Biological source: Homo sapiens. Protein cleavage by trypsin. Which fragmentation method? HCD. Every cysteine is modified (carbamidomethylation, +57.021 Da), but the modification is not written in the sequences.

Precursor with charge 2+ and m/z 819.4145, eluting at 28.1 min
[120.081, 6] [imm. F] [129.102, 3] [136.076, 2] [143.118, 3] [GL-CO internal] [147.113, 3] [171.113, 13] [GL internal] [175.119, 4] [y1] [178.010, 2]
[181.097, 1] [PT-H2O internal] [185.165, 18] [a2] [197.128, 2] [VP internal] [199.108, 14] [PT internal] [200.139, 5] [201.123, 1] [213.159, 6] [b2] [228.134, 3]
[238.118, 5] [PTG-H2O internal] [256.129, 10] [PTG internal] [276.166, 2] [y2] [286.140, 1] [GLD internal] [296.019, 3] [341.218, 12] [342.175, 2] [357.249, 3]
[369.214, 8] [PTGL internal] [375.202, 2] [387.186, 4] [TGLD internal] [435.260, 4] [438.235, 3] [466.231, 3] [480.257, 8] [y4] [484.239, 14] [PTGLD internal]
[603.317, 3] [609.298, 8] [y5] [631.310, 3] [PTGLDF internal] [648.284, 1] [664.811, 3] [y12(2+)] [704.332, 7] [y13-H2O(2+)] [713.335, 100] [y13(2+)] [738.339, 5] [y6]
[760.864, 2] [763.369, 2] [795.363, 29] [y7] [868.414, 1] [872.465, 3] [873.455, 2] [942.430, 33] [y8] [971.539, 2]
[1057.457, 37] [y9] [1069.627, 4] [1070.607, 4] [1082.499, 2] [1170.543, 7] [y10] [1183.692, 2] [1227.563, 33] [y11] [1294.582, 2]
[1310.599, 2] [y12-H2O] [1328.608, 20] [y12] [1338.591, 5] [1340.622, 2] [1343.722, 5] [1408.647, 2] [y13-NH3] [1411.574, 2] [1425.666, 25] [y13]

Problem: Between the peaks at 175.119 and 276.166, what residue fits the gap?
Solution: The peaks are 101.047 apart, matching threonine (T) with residue mass 101.048.

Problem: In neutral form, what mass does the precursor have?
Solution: 1636.814 Da, calculated as (m/z − 1.00728) × 2.

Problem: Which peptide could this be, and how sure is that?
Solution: LVPTGLDFGQ[+0.9840]EGFTR - 99%

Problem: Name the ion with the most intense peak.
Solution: You are looking at y13(2+) at m/z 713.335, which corresponds to the last 13 residues (PTGLDFGQEGFTR), charge 2+.

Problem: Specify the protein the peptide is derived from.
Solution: 28S rRNA (cytosine(4447)-C(5))-methyltransferase (NOP2, P46087), residues 539 to 553.

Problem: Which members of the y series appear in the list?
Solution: y1, y2, y4, y5, y6, y7, y8, y9, y10, y11, y12 and y13.